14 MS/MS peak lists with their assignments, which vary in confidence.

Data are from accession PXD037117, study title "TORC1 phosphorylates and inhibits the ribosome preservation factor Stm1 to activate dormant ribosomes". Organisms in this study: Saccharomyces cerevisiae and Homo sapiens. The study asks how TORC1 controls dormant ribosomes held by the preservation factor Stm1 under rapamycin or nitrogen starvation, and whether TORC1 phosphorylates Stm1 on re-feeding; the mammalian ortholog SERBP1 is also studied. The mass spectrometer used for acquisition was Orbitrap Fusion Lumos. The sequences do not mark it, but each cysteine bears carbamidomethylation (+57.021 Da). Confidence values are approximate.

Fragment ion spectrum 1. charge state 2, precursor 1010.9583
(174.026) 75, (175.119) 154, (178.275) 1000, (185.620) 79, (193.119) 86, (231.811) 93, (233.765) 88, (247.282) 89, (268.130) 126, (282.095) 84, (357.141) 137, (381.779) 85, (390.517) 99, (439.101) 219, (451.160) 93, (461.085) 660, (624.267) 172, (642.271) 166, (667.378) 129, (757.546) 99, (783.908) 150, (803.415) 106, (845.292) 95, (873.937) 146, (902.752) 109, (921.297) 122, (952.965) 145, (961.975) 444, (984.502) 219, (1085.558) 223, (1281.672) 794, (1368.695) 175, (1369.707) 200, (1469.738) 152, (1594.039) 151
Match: no confident match

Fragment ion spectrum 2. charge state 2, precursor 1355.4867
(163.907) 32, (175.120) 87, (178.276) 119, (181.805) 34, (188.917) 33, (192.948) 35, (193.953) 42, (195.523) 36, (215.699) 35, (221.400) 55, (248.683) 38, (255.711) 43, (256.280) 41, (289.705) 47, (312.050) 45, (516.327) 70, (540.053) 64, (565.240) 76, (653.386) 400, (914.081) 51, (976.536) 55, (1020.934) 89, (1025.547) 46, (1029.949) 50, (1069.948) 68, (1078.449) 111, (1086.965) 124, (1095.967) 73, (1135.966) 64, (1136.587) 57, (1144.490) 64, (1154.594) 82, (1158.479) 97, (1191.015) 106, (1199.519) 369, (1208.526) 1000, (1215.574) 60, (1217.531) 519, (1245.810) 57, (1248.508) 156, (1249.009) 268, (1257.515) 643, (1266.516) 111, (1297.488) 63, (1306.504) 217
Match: unidentified

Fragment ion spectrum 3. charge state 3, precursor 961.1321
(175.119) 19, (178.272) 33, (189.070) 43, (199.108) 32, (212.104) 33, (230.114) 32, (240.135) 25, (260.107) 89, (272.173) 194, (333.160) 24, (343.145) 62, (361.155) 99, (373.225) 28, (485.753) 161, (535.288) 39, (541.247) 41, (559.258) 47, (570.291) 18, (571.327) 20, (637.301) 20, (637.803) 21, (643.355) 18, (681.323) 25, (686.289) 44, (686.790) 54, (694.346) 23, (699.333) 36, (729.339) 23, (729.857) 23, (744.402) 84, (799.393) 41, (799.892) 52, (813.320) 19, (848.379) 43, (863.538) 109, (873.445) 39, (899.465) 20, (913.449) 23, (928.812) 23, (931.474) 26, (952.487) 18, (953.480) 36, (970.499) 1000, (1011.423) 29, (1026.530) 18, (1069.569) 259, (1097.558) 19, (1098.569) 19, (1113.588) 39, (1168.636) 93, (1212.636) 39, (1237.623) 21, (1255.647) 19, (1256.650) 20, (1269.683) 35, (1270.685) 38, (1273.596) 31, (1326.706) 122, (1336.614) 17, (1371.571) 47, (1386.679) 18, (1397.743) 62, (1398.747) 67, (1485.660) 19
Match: MGATPTPFKS(ph)TGDIAGTVVPETNKEPR
Assignment confidence: 55%
Other possibilities: MGATPTPFKST(ph)GDIAGTVVPETNKEPR - 25%; MGATPT(ph)PFKSTGDIAGTVVPETNKEPR - 15%
Same sequence; the site is what is uncertain.
Assignments (first sequence): y8 = 970.50, y9 = 1069.57, y2 = 272.17, y8^2+ = 485.75, y12 = 1326.71, b4 = 361.16, y10 = 1168.64, b3 = 260.11, y6 = 744.40, y13 isotope = 1398.75, y13 = 1397.74, b4-H2O = 343.15, b13^2+ isotope = 686.79, b6 = 559.26, b13 = 1371.57, b13^2+ = 686.29, b17-H2O^2+ = 848.38, b2 = 189.07, b6-H2O = 541.25, y7 = 873.45, y9^2+ = 535.29, y11 isotope = 1270.69, y8-NH3 = 953.48, internal PETNKE = 699.33, y11 = 1269.68, internal GAT-H2O = 212.10, internal GAT = 230.11, internal TP = 199.11, b13-H3PO4 = 1273.60, internal PFK = 373.23, b9 = 931.47, a4 = 333.16, b13-H3PO4^2+ isotope = 637.80, internal PTPFK = 571.33, b13-H3PO4^2+ = 637.30, y1 = 175.12, internal PETNK = 570.29, y5 = 643.36, b14-H3PO4 = 1386.68, y8-H2O = 952.49

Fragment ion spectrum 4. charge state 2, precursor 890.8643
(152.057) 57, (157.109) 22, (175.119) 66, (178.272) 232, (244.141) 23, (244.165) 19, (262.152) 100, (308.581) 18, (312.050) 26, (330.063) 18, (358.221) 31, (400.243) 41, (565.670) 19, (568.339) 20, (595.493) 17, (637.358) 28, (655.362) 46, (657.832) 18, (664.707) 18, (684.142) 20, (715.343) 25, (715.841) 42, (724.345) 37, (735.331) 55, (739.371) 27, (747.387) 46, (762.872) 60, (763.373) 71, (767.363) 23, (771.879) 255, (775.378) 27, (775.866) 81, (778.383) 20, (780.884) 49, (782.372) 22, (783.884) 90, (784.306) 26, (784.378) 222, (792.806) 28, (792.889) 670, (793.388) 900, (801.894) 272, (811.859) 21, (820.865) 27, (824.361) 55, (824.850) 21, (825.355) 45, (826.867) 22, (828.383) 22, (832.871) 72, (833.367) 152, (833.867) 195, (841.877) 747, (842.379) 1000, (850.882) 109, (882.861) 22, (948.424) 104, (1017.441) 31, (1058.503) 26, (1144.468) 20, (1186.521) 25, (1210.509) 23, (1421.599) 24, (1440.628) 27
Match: no confident match

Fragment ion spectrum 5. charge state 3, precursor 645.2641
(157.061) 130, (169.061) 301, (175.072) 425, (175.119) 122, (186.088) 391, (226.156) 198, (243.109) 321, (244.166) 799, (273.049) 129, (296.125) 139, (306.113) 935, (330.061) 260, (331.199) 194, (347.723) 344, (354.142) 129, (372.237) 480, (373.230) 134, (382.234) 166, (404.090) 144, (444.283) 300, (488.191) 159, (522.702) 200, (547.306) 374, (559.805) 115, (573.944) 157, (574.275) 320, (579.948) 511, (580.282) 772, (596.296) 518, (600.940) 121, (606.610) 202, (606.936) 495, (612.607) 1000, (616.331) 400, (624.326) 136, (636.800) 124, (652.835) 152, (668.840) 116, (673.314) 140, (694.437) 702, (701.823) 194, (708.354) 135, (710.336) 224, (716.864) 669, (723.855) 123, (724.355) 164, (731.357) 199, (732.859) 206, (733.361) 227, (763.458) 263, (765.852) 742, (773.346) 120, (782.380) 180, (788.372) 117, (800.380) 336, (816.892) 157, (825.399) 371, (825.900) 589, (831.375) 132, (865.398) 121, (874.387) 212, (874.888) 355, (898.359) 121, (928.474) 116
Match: SKRPPKS(ph)PEEEGQMSS(ph)
Assignment confidence: 65%
Other possibilities: SKRPPKS(ph)PEEEGQMS(ph)S - 30%
Same sequence; the site is what is uncertain.
Assignments (first sequence): parent-H3PO4^3+ = 612.61, y3-H3PO4 = 306.11, b13^2+ = 765.85, b6 = 694.44, b13-H3PO4^2+ = 716.86, b15-H3PO4^2+ = 825.90, b3 = 372.24, y2-H3PO4 = 175.07, internal GQ = 186.09, b15^2+ = 874.89, b6^2+ = 347.72, b7-H3PO4 = 763.46, internal PK = 226.16, b12^2+ = 701.82, b14-H3PO4^2+ = 782.38, b7-H3PO4^2+ = 382.23, b12-H3PO4^2+ = 652.84, y3 = 404.09, b11^2+ = 673.31, b11-H3PO4^2+ = 624.33, b14^2+ = 831.38, y2 = 273.05, b10-H3PO4^2+ = 559.81

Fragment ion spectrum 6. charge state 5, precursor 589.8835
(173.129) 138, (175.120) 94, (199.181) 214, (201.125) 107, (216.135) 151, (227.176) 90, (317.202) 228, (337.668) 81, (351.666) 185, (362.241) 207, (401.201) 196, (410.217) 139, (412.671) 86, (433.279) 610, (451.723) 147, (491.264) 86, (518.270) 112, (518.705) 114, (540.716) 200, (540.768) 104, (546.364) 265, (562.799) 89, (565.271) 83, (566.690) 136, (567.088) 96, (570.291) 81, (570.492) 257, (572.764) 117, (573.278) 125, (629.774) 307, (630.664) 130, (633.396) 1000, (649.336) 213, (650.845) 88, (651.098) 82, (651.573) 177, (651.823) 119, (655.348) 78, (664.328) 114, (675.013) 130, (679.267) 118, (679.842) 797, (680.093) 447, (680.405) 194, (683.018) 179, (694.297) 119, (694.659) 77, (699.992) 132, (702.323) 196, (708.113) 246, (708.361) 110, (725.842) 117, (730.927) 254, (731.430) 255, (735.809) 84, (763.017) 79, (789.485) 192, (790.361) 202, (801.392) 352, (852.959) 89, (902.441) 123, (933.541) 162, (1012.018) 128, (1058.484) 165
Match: SKGHYEVTGS(ph)DDETGKLQGSGVSLASKK
Assignment confidence: 95%
Other possibilities: none found
Assignments: y6 = 633.40, y4 = 433.28, b7 = 801.39, b12-H3PO4^2+ = 629.77, y5 = 546.36, parent-H3PO4^5+ isotope = 570.49, y15^2+ isotope = 731.43, y15^2+ = 730.93, y6^2+ = 317.20, y3 = 362.24, b7^2+ = 401.20, b6 = 702.32, y14^2+ = 680.41, y8 = 789.49, b6^2+ = 351.67, b21-H3PO4^2+ = 1058.48, y10 = 933.54, b2 = 216.14, b8^2+ = 451.72, b4 = 410.22, internal VT-CO = 173.13, b5 = 573.28, b8 = 902.44, b13-H3PO4^2+ = 694.30, internal VT = 201.13, y17^2+ = 852.96, parent-H3PO4^5+ = 570.29

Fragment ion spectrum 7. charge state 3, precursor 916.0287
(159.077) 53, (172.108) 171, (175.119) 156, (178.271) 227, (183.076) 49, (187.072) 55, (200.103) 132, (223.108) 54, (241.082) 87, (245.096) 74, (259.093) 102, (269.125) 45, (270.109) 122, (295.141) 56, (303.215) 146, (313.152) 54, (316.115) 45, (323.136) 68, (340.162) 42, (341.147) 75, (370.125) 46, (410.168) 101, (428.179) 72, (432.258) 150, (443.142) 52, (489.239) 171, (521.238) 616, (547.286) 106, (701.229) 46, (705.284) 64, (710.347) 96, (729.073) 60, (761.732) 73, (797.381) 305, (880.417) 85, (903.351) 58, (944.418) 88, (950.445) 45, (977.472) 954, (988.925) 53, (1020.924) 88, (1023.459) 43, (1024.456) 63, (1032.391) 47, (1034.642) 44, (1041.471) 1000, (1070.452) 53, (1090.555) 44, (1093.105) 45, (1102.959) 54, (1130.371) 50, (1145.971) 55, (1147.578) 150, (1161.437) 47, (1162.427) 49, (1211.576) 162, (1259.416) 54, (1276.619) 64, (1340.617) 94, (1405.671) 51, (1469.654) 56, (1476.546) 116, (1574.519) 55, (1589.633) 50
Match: QASASYDS(ph)EEEEEGLPM(ox)SYDEKR
Assignment confidence: 98%
Other possibilities: none found
Assignments: y8 = 1041.47, y8-CH4SO = 977.47, y8^2+ = 521.24, y6 = 797.38, a2 = 172.11, y8-CH4SO^2+ = 489.24, y10 = 1211.58, y1 = 175.12, y10-CH4SO = 1147.58, y3 = 432.26, y2 = 303.22, b2 = 200.10, b3-NH3 = 270.11, y4 = 547.29, internal EE = 259.09, y5 = 710.35, y11 = 1340.62, y17-H3PO4^2+ = 1020.92, y7 = 944.42, internal EE-H2O = 241.08, y7-CH4SO = 880.42, b4-NH3 = 341.15, internal PM(ox) = 245.10, b5-NH3 = 428.18, y11-CH4SO = 1276.62, b7-H2O = 705.28, y12 = 1469.65, b14-H2O = 1574.52, internal EG = 187.07, y19-H3PO4^2+ = 1145.97, b11-H2O = 1259.42, internal AS = 159.08, y12-CH4SO = 1405.67, b10-H2O = 1130.37, b2-NH3 = 183.08, internal EEG = 316.12, b3-H2O = 269.13, y9-CH4SO = 1090.56, y8-H2O = 1023.46, b4-H2O = 340.16

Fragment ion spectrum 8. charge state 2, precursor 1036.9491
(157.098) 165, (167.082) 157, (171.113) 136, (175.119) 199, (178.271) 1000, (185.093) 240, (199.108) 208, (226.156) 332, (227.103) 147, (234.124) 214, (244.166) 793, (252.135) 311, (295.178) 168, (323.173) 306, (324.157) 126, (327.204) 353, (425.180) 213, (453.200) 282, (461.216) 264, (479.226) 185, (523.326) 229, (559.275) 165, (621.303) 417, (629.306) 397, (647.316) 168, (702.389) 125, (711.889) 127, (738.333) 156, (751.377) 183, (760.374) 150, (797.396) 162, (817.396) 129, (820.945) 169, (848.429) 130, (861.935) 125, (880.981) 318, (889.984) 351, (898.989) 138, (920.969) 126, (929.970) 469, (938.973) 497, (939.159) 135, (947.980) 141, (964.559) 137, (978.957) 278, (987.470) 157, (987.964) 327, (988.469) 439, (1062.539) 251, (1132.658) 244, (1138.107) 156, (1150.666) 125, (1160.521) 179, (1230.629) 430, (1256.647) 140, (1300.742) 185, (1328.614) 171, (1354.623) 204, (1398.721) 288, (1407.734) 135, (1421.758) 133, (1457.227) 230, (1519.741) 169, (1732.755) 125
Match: no reliable match

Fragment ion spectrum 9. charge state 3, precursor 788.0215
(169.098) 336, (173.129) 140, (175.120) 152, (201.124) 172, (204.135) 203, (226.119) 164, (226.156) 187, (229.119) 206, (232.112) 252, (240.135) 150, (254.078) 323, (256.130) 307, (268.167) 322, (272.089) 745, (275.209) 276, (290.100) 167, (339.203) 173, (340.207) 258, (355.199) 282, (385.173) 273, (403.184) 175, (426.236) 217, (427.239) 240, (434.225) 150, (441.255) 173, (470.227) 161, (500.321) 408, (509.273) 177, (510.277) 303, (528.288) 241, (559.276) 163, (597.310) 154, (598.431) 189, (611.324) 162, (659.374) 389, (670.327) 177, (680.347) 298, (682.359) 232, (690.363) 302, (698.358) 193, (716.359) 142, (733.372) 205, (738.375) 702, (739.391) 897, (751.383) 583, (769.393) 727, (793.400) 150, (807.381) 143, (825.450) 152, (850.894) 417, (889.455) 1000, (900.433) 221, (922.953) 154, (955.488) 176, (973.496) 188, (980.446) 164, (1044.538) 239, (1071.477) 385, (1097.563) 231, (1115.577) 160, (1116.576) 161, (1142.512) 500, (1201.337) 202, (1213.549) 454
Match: DSSLCVSGETLAAGTSS(ph)PKTEGK
Assignment confidence: 75%
Other possibilities: DSSLCVSGETLAAGTS(ph)SPKTEGK - 20%; DSSLCVSGETLAAGT(ph)SSPKTEGK - 5%
Same sequence; the site is what is uncertain.
Assignments (first sequence): b3-H2O = 272.09, y11 = 1142.51, y12 = 1213.55, y17^2+ = 850.89, y6 = 659.37, y10 = 1071.48, b4-H2O = 385.17, y11-H3PO4 = 1044.54, y18^2+ = 900.43, y2 = 204.14, y10-H3PO4 = 973.50, b4 = 403.18, b3 = 290.10, y19^2+ = 980.45, y12-H3PO4 isotope = 1116.58, y12-H3PO4 = 1115.58, y4 = 434.23, y16^2+ = 807.38

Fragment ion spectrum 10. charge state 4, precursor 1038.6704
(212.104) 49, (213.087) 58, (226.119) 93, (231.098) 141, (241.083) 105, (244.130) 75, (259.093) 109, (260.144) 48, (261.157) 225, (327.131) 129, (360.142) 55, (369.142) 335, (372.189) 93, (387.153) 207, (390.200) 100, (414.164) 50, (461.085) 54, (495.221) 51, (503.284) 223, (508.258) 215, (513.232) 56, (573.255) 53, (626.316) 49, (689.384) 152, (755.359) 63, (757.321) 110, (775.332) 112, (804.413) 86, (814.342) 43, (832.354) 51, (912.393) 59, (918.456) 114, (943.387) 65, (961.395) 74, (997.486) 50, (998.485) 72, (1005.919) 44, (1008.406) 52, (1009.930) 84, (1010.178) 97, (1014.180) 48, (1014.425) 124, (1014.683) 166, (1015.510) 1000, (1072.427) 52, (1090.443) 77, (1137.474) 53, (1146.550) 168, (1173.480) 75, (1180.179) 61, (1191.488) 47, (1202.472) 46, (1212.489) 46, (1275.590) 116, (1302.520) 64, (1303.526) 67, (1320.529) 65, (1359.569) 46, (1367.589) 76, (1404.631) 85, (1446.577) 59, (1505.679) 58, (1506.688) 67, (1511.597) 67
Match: EEQMKEGEETEGS(ph)EEDDKENDKTEEMPNDSVLENK
Assignment confidence: 95%
Other possibilities: none found
Assignments: y9 = 1015.51, b3-H2O = 369.14, y2 = 261.16, y4 = 503.28, y9^2+ = 508.26, b3 = 387.15, y10 = 1146.55, parent-H3PO4^4+ 2nd isotope = 1014.68, y6 = 689.38, a2 = 231.10, internal PND = 327.13, parent-H3PO4^4+ isotope = 1014.43, y11 = 1275.59, y8 = 918.46, b6 = 775.33, b6-H2O = 757.32, b2 = 259.09, b2-H2O = 241.08, y3 = 390.20, y3-H2O = 372.19, y7 = 804.41, y12 = 1404.63, b9 = 1090.44, y24-H3PO4^2+ = 1367.59, b10-H2O = 1173.48, y2-NH3 = 244.13, b8 = 961.40, y9-NH3 = 998.49, b11-H2O isotope = 1303.53, y13 isotope = 1506.69, b11 = 1320.53, b8-H2O = 943.39, b11-H2O = 1302.52, b13-H3PO4 = 1446.58, y13 = 1505.68, internal PNDSV = 513.23, internal EET = 360.14, b9-H2O = 1072.43, b7 = 832.35, internal PNDS = 414.16, internal PNDSVL = 626.32, internal PN = 212.10, internal MK = 260.14, parent-H3PO4^4+ = 1014.18, b10 = 1191.49, b7-H2O = 814.34

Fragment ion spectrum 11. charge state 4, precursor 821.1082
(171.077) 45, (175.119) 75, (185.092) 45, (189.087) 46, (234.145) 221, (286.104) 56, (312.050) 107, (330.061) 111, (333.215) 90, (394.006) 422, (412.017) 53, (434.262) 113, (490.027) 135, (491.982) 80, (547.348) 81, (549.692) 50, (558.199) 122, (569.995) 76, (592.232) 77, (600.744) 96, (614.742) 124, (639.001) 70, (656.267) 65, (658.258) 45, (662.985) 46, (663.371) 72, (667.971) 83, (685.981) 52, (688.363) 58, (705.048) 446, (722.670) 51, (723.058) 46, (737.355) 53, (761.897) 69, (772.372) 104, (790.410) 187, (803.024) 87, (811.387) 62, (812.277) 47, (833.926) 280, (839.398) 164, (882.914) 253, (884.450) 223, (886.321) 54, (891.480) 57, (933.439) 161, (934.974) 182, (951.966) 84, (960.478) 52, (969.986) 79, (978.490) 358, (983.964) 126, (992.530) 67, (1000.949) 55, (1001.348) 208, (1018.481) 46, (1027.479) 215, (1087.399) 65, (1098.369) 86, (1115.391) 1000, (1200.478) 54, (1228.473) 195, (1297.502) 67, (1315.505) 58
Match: DSTSQHDDDNISTTSGFS(ph)SRASDKDITVSK
Assignment confidence: 50%
Other possibilities: DSTSQHDDDNISTTSGFSS(ph)RASDKDITVSK - 40%; DSTSQHDDDNISTTSGFSSRAS(ph)DKDITVSK - 10%
Same sequence; the site is what is uncertain.
Assignments (first sequence): b10 = 1115.39, y19-H3PO4^2+ = 978.49, y16-H3PO4^2+ = 833.93, y16^2+ = 882.91, y17-H3PO4^2+ = 884.45, y2 = 234.15, y19^2+ = 1027.48, b9 = 1001.35, b11 = 1228.47, y15-H3PO4^2+ = 790.41, y18-H3PO4^2+ = 934.97, y15^2+ = 839.40, y17^2+ = 933.44, y18^2+ = 983.96, b11^2+ = 614.74, b10^2+ = 558.20, y4 = 434.26, y3 = 333.22, b10-NH3 = 1098.37, y5 = 547.35, y14-H3PO4^2+ = 761.90, b12-H2O = 1297.50, y9 = 992.53, a10 = 1087.40, b6 = 656.27, b12 = 1315.51, y13-H3PO4^2+ = 688.36, b3-H2O = 286.10, b8 = 886.32, a11 = 1200.48, y13^2+ = 737.36, internal ST = 189.09, y19-H2O^2+ = 1018.48, internal ST-H2O = 171.08, b12^2+ = 658.26

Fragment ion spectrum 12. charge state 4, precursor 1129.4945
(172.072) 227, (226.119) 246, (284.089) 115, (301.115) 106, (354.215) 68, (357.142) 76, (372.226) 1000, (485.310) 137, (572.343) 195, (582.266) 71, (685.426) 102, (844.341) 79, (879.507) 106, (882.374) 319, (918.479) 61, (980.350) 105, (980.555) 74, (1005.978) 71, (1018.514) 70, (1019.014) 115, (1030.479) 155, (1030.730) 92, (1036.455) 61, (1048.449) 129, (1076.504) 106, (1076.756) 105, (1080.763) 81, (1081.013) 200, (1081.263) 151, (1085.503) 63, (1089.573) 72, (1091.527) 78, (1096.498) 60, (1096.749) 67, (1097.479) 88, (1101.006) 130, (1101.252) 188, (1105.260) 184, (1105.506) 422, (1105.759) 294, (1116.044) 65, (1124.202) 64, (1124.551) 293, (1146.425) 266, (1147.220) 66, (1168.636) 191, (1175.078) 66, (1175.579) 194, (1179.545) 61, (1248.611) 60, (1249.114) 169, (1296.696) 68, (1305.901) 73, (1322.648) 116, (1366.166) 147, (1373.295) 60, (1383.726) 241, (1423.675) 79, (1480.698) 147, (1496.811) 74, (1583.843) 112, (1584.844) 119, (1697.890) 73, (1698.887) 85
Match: GNEPGSDRS(ph)PS(ph)PSKNDSFFTPDSNHNSLSQSTTGHLSLPQK
Assignment confidence: 70%
Other possibilities: GNEPGS(ph)DRSPS(ph)PSKNDSFFTPDSNHNSLSQSTTGHLSLPQK - 20%
Same sequence; the site is what is uncertain.
Assignments (first sequence): y3 = 372.23, b9-H3PO4 = 882.37, y21^2+ = 1124.55, b11-H3PO4 = 1146.43, internal PQ = 226.12, y13 = 1383.73, b2 = 172.07, y5 = 572.34, y11 = 1168.64, y23^2+ isotope = 1249.11, y4 = 485.31, y15 isotope = 1584.84, b3-NH3 = 284.09, y19^2+ isotope = 1019.01, y15 = 1583.84, y8 = 879.51, b3 = 301.12, b9 = 980.35, y6 = 685.43, y16 isotope = 1698.89, b16-H3PO4^2+ = 844.34, internal PGSD = 357.14, y14 = 1496.81, y9 = 980.56, y16 = 1697.89, y19^2+ = 1018.51, y3-H2O = 354.22, y12 = 1296.70, y22^2+ = 1175.08, y21-NH3^2+ = 1116.04, y23^2+ = 1248.61

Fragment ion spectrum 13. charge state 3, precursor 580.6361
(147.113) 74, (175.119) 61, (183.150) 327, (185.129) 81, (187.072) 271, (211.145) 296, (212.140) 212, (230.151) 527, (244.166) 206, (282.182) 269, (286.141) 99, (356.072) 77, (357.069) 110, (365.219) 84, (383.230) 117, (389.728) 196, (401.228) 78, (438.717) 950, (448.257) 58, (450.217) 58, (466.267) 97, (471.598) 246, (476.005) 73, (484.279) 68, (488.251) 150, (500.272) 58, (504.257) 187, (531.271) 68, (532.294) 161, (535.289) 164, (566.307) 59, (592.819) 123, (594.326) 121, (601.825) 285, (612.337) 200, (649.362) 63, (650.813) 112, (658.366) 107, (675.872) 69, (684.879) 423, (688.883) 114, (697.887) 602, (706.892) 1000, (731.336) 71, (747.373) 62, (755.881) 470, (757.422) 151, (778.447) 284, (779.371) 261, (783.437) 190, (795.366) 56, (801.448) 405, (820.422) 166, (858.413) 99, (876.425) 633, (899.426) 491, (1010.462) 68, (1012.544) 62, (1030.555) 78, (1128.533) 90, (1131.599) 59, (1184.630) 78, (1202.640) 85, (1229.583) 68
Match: TKPLATTQPAKTSTS(ph)K
Assignment confidence: 45%
Other possibilities: TKPLATTQPAKTS(ph)TSK - 30%; TKPLATTQPAKT(ph)STSK - 15%; TKPLATTQPAKTST(ph)SK - 10%
Same sequence; the site is what is uncertain.
Assignments (first sequence): y14-H3PO4^2+ = 706.89, b2 = 230.15, y8 = 899.43, y14^2+ = 755.88, y8-H3PO4 = 801.45, y12-H3PO4^2+ = 601.83, internal PLA = 282.18, b2-H2O = 212.14, internal PLATTQ = 612.34, y14^3+ = 504.26, internal PLAT = 383.23, y12^2+ = 650.81, y13-H3PO4^2+ = 658.37, y10 = 1128.53, y12-H3PO4 = 1202.64, y8-H3PO4^2+ = 401.23, y10-H3PO4 = 1030.56, y1 = 147.11, y6 = 731.34, y11 = 1229.58, y9-NH3 = 1010.46, internal PLATT = 484.28, y14-NH3^2+ = 747.37, y11-H3PO4^2+ = 566.31, y11-H3PO4 = 1131.60, y8^2+ = 450.22

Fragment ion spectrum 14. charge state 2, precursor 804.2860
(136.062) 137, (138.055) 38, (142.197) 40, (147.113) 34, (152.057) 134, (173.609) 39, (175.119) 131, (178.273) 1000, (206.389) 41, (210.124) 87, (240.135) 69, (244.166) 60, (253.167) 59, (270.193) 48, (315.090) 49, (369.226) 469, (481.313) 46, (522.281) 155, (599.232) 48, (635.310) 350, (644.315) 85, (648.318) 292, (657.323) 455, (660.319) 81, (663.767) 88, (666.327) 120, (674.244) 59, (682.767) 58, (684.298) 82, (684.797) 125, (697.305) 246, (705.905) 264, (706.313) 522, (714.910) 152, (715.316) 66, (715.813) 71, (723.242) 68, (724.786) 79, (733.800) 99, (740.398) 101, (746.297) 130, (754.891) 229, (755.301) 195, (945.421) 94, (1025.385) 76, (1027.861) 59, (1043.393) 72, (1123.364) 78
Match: no reliable match